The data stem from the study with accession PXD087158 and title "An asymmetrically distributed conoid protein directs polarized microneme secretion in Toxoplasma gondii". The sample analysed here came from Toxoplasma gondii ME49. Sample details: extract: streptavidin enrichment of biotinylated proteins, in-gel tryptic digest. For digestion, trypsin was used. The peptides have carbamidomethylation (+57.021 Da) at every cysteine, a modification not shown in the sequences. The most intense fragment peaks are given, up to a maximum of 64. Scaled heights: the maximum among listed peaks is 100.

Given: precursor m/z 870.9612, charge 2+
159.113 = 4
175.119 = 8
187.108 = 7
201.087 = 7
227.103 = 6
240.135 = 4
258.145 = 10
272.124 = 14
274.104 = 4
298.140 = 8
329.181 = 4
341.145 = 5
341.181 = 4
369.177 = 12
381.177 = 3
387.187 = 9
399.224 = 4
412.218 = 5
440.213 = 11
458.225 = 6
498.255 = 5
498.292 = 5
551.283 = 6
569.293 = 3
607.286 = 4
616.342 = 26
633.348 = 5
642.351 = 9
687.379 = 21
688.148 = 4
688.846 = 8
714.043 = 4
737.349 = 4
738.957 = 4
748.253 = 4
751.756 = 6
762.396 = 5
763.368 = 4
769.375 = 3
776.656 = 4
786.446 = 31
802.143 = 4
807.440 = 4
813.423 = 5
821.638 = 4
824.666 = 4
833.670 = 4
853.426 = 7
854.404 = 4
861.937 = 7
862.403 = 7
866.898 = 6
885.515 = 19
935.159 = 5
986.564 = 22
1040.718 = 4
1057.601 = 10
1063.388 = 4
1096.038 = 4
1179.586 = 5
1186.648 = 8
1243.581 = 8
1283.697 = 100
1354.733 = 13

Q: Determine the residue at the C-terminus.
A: That is arginine (R).

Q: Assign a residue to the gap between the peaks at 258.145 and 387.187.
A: The residue mass of glutamate (E) is 129.043, which matches the gap of 129.042.

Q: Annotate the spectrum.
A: y1 +R = 175.12 | y6 = 616.34 | y7 +A = 687.38 | y8 +V = 786.45 | y9 +V = 885.52 | y10 +T = 986.56 | y11 +A = 1057.60 | y12 +E = 1186.65 | y13 +P = 1283.70 | y13++ = 642.35 | y14 +A = 1354.73 | b2 +SV = 187.11 | b3 +A = 258.15 | b4 +E = 387.19 | b5 +A = 458.23 | y13-H2O++ = 633.35 | b3-H2O = 240.14 | b4-H2O = 369.18 | b5-H2O = 440.21 | b8-H2O = 737.35 | a2 = 159.11 | int. AE = 201.09 | int. PE = 227.10 | int. AEA = 272.12 | int. EAP = 298.14 | int. PEATV = 498.26

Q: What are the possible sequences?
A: SVAEAPEATVVAPTTAAR, high

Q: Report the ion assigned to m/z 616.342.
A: m/z 616.342 = y6; the last 6 residues (PTTAAR), charge 1+.

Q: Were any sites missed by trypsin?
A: None were missed.

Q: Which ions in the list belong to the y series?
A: y1, y6, y7, y8, y9, y10, y11, y12, y13 and y14.